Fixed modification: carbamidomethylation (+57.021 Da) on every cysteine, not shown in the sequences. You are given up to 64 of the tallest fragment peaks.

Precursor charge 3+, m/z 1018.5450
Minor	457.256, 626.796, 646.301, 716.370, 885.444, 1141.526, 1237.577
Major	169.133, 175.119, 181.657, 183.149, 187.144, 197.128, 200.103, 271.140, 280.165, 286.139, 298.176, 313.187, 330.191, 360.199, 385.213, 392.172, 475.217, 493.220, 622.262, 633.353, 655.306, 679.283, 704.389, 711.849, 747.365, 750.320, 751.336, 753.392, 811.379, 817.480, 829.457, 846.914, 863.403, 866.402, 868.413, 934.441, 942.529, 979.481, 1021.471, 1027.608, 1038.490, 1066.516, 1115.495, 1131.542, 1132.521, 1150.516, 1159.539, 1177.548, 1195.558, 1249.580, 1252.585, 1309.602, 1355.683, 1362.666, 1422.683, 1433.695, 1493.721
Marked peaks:
  633.353 y6
  704.389 y7
  817.480 y8
  1027.608 y10
  385.213 b3
  753.392 b7
  868.413 b8
  1159.539 b10
  1355.683 b12
  1141.526 b10-18
  1131.542 a10
Suggested sequence: DRLPVGDDW[Trp->Kynurenin]TPVTLLEGGTPLIAATNLSK (40%)

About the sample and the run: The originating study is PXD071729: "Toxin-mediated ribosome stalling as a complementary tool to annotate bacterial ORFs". The specimen is from Mycobacterium tuberculosis H37Rv. Digestion protease: trypsin. Measured on Orbitrap Eclipse.